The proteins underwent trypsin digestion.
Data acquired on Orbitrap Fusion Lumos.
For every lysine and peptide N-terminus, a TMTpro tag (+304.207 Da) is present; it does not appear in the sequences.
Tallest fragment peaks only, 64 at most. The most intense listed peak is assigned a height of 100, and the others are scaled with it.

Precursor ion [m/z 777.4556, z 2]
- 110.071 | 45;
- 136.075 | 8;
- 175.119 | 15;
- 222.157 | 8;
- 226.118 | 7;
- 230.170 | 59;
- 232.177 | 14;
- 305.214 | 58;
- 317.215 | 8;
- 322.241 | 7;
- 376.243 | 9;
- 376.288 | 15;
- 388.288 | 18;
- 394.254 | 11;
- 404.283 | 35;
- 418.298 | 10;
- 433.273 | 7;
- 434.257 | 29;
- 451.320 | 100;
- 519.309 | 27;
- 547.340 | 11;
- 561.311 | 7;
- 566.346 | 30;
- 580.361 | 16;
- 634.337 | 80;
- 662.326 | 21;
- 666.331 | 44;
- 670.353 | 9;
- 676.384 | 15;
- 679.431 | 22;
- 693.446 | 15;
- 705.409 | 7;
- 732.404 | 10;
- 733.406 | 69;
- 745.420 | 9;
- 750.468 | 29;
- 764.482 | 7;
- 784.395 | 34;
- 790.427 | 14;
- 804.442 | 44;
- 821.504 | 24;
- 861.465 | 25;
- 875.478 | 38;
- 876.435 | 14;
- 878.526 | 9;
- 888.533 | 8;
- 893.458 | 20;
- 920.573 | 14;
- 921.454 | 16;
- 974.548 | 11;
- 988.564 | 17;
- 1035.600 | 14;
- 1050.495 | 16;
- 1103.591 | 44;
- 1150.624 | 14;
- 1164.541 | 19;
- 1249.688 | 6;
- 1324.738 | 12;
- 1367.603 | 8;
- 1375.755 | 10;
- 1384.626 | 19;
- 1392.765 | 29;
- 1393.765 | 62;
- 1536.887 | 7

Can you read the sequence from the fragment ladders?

Since the precursor at m/z 777.4556 has charge 2+, its neutral mass is 1552.897 Da.

With water plus a proton (19.018) as the starting point, the y ladder from the C-terminus reads:
y1 451.320: +432.302 = K(+304.21)
y2 566.346: +115.026 = D
y3 679.431: +113.085 = L/I
y4 750.468: +71.037 = A
y5 821.504: +71.036 = A
y6 920.573: +99.069 = V
y7 1035.600: +115.027 = D
y8 1150.624: +115.024 = D
Step from the final y ion to the whole peptide (MH+): 403.28 = V with the terminal +304.21

b ions read from the N-terminal end; the starting point is a proton (1.007):
b1 404.283: +403.276 = V with the terminal +304.21
b2 519.309: +115.026 = D
b3 634.337: +115.028 = D
b4 733.406: +99.069 = V
b5 804.442: +71.036 = A
b6 875.478: +71.036 = A
b7 988.564: +113.086 = L/I
b8 1103.591: +115.027 = D
From the final b ion to the whole peptide (MH+ minus water): 432.30 = K(+304.21)

The matched sequence, VDDVAALDK, has a theoretical mass of 1552.896 Da. The mass differences alone cannot distinguish L from I.

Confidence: near certain
Peaks accounted for:
* 451.320 = y1
* 634.337 = b3
* 733.406 = b4
* 305.214 = cleaved tag
* 804.442 = b5
* 1103.591 = b8
* 875.478 = b6
* 404.283 = b1
* 566.346 = y2
* 750.468 = y4
* 519.309 = b2
* 821.504 = y5
* 679.431 = y3
* 988.564 = b7
* 376.288 = a1
* 920.573 = y6
* 1150.624 = y8
* 1035.600 = y7
* 705.409 = a4